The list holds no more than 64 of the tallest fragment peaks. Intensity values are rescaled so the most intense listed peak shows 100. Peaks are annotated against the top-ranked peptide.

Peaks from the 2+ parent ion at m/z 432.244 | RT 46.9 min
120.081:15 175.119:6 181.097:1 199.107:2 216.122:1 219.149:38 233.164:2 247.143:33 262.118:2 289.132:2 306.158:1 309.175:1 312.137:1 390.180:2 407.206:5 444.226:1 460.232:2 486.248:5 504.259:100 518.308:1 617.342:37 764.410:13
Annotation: y1 = 175.119 | y2 = 306.158 | y3 = 407.206 | y4 = 504.259 | y5 = 617.342 | y5++ = 309.175 | y6 = 764.410 | b2 = 247.143 | y2-NH3 = 289.132 | y3-NH3 = 390.180 | y4-H2O = 486.248 | a2 = 219.149 | int. PT-H2O = 181.097 | int. PT = 199.107 | Imm-F = 120.081
ID: VFIPTMR (99%)
Molecular formula: C40H66N10O9S
Intensity explained: 96%
Taxon: Staphylococcus aureus
Measured neutral mass: 862.473 Da
Residues whose order the peaks leave open: none

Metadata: Sample origin: Staphylococcus aureus. Conditions of this sample: extract: insoluble protein fraction, trypsin digest. Protease: trypsin. Tandem mass spectra were obtained on Q Exactive.